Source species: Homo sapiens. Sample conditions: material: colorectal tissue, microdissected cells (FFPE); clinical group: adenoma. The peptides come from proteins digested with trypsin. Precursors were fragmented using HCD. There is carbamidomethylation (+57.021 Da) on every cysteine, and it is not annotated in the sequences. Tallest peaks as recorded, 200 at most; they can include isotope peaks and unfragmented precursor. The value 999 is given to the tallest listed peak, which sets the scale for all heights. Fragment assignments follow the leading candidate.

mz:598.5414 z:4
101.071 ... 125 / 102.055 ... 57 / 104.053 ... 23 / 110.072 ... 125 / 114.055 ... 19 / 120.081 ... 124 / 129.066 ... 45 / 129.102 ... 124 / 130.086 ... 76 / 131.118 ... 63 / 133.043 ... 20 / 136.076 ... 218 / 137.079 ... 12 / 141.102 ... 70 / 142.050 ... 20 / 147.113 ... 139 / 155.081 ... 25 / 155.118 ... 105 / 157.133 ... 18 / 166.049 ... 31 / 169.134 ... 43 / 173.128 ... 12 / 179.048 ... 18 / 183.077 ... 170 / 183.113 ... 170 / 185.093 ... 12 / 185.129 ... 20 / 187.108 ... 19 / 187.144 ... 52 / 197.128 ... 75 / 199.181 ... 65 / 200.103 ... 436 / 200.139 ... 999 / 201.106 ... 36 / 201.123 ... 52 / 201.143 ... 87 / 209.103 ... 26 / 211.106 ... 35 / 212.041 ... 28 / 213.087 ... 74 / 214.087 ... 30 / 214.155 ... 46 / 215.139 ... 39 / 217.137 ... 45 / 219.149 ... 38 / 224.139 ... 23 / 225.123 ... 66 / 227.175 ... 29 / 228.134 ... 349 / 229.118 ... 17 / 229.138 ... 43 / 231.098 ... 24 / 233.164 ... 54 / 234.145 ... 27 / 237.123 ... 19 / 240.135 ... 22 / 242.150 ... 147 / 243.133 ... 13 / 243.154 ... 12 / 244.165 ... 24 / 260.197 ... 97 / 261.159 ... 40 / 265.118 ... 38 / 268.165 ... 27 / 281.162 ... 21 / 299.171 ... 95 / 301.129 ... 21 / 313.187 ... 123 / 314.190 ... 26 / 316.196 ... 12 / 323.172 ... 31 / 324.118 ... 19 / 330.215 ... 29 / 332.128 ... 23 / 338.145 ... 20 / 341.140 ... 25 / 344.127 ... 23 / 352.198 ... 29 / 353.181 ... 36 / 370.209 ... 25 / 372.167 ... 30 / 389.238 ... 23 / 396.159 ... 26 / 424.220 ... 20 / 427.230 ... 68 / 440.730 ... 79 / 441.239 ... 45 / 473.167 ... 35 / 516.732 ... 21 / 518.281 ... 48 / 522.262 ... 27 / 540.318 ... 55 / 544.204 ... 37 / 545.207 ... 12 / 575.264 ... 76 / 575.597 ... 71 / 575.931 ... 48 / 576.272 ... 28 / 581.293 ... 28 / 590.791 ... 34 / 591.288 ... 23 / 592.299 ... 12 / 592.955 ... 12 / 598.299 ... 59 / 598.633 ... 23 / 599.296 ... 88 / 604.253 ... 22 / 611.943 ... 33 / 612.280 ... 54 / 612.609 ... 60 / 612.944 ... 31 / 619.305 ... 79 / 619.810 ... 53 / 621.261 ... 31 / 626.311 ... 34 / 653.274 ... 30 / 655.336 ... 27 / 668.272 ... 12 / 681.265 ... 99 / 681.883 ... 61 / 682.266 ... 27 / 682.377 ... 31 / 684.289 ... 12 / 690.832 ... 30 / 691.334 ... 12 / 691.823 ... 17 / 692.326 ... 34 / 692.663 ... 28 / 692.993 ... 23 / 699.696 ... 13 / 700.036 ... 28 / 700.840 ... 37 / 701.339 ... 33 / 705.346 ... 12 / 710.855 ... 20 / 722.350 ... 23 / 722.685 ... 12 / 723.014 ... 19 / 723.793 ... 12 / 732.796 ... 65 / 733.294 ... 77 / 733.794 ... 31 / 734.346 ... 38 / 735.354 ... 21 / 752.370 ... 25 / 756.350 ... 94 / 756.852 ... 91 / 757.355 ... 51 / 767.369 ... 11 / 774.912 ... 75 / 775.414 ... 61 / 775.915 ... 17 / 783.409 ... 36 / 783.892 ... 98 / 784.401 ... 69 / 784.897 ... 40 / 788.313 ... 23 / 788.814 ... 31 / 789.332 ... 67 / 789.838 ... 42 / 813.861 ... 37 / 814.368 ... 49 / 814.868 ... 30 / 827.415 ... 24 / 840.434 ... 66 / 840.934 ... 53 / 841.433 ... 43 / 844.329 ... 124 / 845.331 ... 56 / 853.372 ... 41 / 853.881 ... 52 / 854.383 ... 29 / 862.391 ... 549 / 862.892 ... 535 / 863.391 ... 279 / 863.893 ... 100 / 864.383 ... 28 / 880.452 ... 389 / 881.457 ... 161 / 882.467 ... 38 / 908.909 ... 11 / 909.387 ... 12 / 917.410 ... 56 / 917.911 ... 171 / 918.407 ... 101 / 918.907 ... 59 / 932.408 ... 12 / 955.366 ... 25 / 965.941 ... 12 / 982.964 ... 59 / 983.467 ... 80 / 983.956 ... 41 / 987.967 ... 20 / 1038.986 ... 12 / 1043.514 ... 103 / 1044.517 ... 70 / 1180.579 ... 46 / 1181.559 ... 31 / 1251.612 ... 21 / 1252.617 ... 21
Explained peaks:
- 101.071: imm Q
- 102.055: imm E
- 104.053: imm M
- 110.072: imm H
- 129.066: GA internal
- 129.102: y1-H2O
- 130.086: y1-NH3
- 136.076: imm Y
- 137.079: imm Y isotope
- 147.113: y1
- 155.081: PG internal
- 157.133: IA-CO internal
- 185.093: PD-CO internal
- 185.129: IA internal
- 200.103: AQ internal
- 200.139: a2
- 201.106: AQ internal isotope
- 201.143: a2 isotope
- 209.103: AH internal
- 211.106: b2-NH3
- 213.087: PD internal
- 214.155: QL-CO internal
- 215.139: EL-CO internal
- 225.123: EL-H2O internal
- 228.134: b2
- 229.138: b2 isotope
- 242.150: QL internal
- 243.133: EL internal
- 243.154: QL internal isotope
- 260.197: y2
- 281.162: b3-H2O
- 299.171: b3
- 301.129: HY internal
- 313.187: IAQ internal
- 314.190: IAQ internal isotope
- 332.128: MEA internal
- 338.145: EAH internal
- 344.127: PDM internal
- 370.209: QLQ internal
- 372.167: AHY internal
- 389.238: y3
- 427.230: b4
- 440.730: y8^2+
- 473.167: PDME internal
- 518.281: y4
- 522.262: y9^2+
- 540.318: b5
- 544.204: PDMEA internal
- 545.207: PDMEA internal isotope
- 575.264: y15^3+
- 575.597: y15^3+ isotope
- 575.931: y15^3+ 2nd isotope
- 590.791: y10^2+
- 591.288: y10^2+ isotope
- 621.261: PGAHEE internal
- 626.311: y11^2+
- 655.336: y5
- 681.265: PDMEAH internal
- 682.266: PDMEAH internal isotope
- 690.832: y12^2+
- 691.334: y12^2+ isotope
- 756.350: b13^2+
- 756.852: b13^2+ isotope
- 757.355: b13^2+ 2nd isotope
- 813.861: y14^2+
- 814.368: y14^2+ isotope
- 814.868: y14^2+ 2nd isotope
- 853.881: y15-NH3^2+
- 854.383: y15-NH3^2+ isotope
- 862.391: y15^2+
- 862.892: y15^2+ isotope
- 863.391: y15^2+ 2nd isotope
- 863.893: y15^2+ 3rd isotope
- 880.452: b8
- 881.457: b8 isotope
- 882.467: b8 2nd isotope
- 917.410: y16-H2O^2+
- 917.911: y16-NH3^2+
- 918.407: y16-NH3^2+ isotope
- 918.907: y16-NH3^2+ 2nd isotope
- 982.964: y17^2+
- 983.467: y17^2+ isotope
- 1043.514: y9
- 1044.517: y9 isotope
- 1180.579: y10
- 1251.612: y11
- 1252.617: y11 isotope
Best candidate: NIAQLQPDMEAHYPGAHEELK (0.99)
Modifications: none
Formula: C104H159N29O34S
Explained intensity: 65%
Bonds covered: 17 of 20
Protein: SLIT and NTRK-like protein 6 (SLITRK6, Q9H5Y7)
Position in protein: 778-798
Precursor neutral mass: 2390.136 Da
Residues the ladder does not order: N1-I2, P14-A16